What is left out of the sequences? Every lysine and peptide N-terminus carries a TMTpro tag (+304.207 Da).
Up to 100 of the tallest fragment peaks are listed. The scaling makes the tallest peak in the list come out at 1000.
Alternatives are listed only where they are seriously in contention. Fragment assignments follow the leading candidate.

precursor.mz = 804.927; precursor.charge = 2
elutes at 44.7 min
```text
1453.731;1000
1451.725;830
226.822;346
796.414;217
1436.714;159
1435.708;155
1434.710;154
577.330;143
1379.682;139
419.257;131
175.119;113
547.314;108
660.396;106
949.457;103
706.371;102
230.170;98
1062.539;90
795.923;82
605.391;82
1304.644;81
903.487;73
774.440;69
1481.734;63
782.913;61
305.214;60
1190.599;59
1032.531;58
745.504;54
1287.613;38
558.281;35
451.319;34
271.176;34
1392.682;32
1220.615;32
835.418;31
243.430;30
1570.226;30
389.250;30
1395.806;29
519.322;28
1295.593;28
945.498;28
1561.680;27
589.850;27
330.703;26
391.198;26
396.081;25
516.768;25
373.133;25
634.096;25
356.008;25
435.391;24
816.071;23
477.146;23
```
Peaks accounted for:
y(1) 175.119
y(3) 389.250
y(5) 577.330
y(6) 706.371
y(7) 835.418
y(8) 949.457
y(9) 1062.539
y(10) 1190.599
b(1) 419.257
b(2) 547.314
b(3) 660.396
b(4) 774.440
b(5) 903.487
b(6) 1032.531
b(8) 1220.615
y(2)-NH3 271.176
a(2) 519.322
precursor-H2O 2+ 795.923
precursor-NH3 2+ 796.414
int NEE 373.133
cleaved tag 305.214
Shortlist:
1. NQLNEETSTLR (high)
Monoisotopic mass: 1607.8440 Da
Explained intensity: 31%
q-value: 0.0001
Species: Bdellovibrio bacteriovorus
Neutral mass: 1607.839 Da
Residues the ladder does not order: T7-S8, T9-L10

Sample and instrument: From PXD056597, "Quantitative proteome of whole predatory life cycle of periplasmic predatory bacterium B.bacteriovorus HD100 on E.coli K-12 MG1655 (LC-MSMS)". Organism of origin: Bdellovibrio bacteriovorus HD100. Recorded for this sample: strain: HD100 and K-12 MG1655; material: cell pellet; genotype: wild type; medium: Ca/HEPES buffer. The protease used was trypsin. Instrument used: Orbitrap Fusion Lumos.